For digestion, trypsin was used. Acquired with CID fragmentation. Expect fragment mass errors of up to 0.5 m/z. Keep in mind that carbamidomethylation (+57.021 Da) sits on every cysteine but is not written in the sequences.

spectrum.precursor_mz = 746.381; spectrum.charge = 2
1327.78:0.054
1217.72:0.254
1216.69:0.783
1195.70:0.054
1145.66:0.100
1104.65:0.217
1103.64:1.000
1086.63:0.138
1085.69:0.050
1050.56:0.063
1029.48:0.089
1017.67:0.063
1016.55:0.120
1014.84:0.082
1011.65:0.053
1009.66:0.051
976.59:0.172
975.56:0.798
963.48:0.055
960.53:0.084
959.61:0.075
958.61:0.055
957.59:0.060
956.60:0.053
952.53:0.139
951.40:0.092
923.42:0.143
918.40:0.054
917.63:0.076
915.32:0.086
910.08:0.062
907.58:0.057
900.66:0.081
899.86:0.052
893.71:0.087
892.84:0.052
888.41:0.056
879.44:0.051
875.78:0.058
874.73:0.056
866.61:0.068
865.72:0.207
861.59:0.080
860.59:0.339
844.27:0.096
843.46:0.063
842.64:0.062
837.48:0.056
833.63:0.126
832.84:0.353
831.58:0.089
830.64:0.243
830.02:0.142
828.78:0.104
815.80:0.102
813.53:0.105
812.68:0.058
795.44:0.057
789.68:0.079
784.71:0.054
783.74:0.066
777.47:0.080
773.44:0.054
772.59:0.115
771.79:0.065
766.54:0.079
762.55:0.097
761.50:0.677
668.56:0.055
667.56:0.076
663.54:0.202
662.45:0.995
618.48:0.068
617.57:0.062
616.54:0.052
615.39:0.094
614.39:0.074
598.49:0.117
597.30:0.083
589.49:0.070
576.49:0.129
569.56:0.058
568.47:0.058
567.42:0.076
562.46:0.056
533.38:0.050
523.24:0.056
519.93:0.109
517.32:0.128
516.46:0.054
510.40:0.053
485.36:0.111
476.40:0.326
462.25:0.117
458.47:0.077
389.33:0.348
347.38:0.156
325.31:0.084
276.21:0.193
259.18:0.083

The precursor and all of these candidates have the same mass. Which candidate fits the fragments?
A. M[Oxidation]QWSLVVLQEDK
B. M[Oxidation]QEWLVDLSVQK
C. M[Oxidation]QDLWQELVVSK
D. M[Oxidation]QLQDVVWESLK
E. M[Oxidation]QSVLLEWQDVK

D: M[Oxidation]QLQDVVWESLK. b and y ions that find a matching peak: 7 for A, 4 for B, 2 for C, 14 for D and 4 for E.

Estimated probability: 99%
Identified fragments:
- 259.18: b2-NH3
- 276.21: b2
- 347.38: y3
- 389.33: b3
- 476.40: y4
- 517.32: b4
- 614.39: b5-H2O
- 615.39: b5-NH3
- 662.45: y5
- 663.54: y5+i
- 761.50: y6
- 762.55: y6+i
- 813.53: b7-NH3
- 830.64: b7
- 831.58: b7+i
- 842.64: y7-H2O
- 843.46: y7-NH3
- 860.59: y7
- 861.59: y7+i
- 957.59: y8-H2O
- 975.56: y8
- 976.59: y8+i
- 1016.55: b8
- 1017.67: b8+i
- 1085.69: y9-H2O
- 1086.63: y9-NH3
- 1103.64: y9
- 1104.65: y9+i
- 1145.66: b9
- 1216.69: y10
- 1217.72: y10+i